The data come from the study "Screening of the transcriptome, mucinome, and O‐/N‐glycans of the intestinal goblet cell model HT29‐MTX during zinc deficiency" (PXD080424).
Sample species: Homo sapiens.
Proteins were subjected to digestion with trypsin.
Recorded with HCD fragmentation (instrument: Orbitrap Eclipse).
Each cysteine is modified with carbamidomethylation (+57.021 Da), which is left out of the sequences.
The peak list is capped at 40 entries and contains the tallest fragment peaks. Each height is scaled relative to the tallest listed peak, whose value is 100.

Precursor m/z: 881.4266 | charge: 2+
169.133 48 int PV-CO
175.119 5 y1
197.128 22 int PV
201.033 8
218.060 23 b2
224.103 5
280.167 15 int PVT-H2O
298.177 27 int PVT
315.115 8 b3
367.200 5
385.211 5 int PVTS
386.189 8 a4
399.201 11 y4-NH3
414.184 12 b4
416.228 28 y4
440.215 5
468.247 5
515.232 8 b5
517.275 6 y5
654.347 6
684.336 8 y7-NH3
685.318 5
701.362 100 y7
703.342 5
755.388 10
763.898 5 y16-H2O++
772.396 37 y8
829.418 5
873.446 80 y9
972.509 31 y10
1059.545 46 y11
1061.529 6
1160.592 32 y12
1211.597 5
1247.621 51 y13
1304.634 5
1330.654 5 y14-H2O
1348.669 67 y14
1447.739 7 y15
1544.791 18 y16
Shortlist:
- GCPVTSTSVTAPSTPSGR - 99%
Elemental formula: C71H120N22O28S | Mass error: +1.3 ppm | Explained intensity: 91% | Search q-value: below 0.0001 | From protein: Mucin-5AC (MUC5AC, P98088) | Location: 3623-3640 | Precursor neutral mass: 1760.839 Da | Residues the ladder does not order: G1-C2, P12-S13, P15-G17